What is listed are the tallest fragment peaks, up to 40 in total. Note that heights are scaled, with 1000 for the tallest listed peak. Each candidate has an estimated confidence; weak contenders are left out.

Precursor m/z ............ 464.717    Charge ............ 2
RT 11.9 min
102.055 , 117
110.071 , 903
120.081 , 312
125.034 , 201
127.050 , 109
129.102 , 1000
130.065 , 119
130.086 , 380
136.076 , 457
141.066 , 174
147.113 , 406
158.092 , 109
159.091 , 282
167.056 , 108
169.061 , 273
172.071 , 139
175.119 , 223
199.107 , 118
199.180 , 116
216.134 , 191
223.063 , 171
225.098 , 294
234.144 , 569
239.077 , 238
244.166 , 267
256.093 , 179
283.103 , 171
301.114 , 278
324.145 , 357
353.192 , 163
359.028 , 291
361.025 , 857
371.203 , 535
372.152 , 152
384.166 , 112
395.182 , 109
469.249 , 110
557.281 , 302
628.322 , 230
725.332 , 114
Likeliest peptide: [+27.9949]-TGNAWHSK
Est. probability: 90%
Theoretical neutral mass: 927.4199 Da
Share of listed intensity explained: 62%
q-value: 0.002
Protein match: Poly [ADP-ribose] polymerase 1 (Parp1, P11103)
Position in protein: 621-628
Order not fixed by the main ion series: T1-N3
Matched peaks:
| m/z | ion |
|---|---|
| 102.055 | a1 |
| 110.071 | Imm-H |
| 129.102 | y1-H2O |
| 130.086 | y1-NH3 |
| 147.113 | y1 |
| 159.091 | Imm-W |
| 169.061 | b2-H2O |
| 172.071 | GN internal |
| 216.134 | y2-H2O |
| 225.098 | HS internal |
| 234.144 | y2 |
| 283.103 | b3-H2O |
| 301.114 | b3 |
| 324.145 | WH internal |
| 353.192 | y3-H2O |
| 371.203 | y3 |
| 372.152 | b4 |
| 395.182 | AWH internal |
| 557.281 | y4 |
| 628.322 | y5 |
| 725.332 | y6-NH3 |

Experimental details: Sample species: Mus musculus. The proteins were cleaved with trypsin. Tandem mass spectra were obtained on Q Exactive HF by means of HCD fragmentation.